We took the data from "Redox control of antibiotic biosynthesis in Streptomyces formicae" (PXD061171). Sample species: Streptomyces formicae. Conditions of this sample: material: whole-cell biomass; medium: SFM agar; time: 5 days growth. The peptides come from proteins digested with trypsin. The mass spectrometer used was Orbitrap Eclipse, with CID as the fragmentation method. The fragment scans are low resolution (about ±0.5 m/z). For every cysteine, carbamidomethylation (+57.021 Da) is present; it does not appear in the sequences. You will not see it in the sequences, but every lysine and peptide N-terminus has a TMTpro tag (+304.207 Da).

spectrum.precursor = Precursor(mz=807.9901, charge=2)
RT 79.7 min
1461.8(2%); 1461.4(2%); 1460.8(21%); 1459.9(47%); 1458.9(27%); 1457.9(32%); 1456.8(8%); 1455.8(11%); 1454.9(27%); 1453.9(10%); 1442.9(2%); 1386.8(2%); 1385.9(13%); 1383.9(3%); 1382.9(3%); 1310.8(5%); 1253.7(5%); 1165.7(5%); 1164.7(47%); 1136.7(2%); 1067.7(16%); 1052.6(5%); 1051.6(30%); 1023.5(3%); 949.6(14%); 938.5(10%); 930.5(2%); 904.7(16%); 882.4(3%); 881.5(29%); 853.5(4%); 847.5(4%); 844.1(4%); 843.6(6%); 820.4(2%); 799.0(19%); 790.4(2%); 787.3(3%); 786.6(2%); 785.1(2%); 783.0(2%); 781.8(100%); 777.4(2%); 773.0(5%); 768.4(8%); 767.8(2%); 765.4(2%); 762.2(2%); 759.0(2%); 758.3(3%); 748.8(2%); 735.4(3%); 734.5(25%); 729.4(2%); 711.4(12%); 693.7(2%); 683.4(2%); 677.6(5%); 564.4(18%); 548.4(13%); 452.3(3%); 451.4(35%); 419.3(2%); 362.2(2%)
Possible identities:
  GGEYGLGLIK (confident, 99%)
Molecular formula: C62[13C]14H125N13[15N]4O20
Monoisotopic mass: 1613.9638 Da
Mass error: +1.2 ppm
Bond coverage: 9 of 9
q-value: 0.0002
Protein's organism: Streptomyces formicae
Residues the ladder does not order: none
Matched peaks:
b9 1164.7
y1 451.4
b8 1051.6
b6 881.5
y4 734.5
parent-H2O²⁺ 799.0
y2 564.4
y6 904.7
y7 1067.7
b3 548.4
b4 711.4
b7 938.5
b5 768.4
b9 isotope 1165.7
b8 isotope 1052.6
y9 1253.7
y3 677.6
y5 847.5
a6 853.5
y4 isotope 735.4
b6 isotope 882.4
y1 isotope 452.3
b1 362.2
b2 419.3